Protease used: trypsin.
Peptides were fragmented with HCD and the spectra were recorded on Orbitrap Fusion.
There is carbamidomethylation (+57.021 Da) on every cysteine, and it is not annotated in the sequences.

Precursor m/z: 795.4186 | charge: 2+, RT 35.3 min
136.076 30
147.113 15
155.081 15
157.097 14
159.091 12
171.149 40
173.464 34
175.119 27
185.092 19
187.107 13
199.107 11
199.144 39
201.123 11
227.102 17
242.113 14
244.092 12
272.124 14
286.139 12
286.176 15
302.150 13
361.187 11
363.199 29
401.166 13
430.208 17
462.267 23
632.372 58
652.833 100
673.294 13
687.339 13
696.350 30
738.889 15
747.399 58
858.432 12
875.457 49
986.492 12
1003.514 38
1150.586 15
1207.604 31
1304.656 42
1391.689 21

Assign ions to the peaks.
175.119 [y1]; 363.199 [y3]; 462.267 [y4]; 632.372 [y6]; 747.399 [y7]; 875.457 [y8]; 1003.514 [y9]; 1150.586 [y10]; 1207.604 [y11]; 1304.656 [y12]; 652.833 [y12++]; 1391.689 [y13]; 696.350 [y13++]; 199.144 [b2]; 286.176 [b3]; 858.432 [y8-NH3]; 986.492 [y9-NH3]; 687.339 [y13-H2O++]; 171.149 [a2]; 155.081 [internal PG]; 157.097 [internal SP-CO]; 185.092 [internal SP]; 187.107 [internal VS]; 201.123 [internal VT]; 242.113 [internal SPG]; 244.092 [internal QN[Deamidated]]; 286.139 [internal N[Deamidated]GI]; 302.150 [internal PGF]; 430.208 [internal PGFQ]; 673.294 [internal PGFQQN[Deamidated]]

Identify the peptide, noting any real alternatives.
VVSPGFQQN[Deamidated]GIVTSR (confident)

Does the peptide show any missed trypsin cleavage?
The peptide contains none.

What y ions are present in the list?
y1, y3, y4, y6, y7, y8, y9, y10, y11, y12 and y13.

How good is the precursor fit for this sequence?
Referenced to the computed m/z of 795.4177, the error is +1.1 ppm.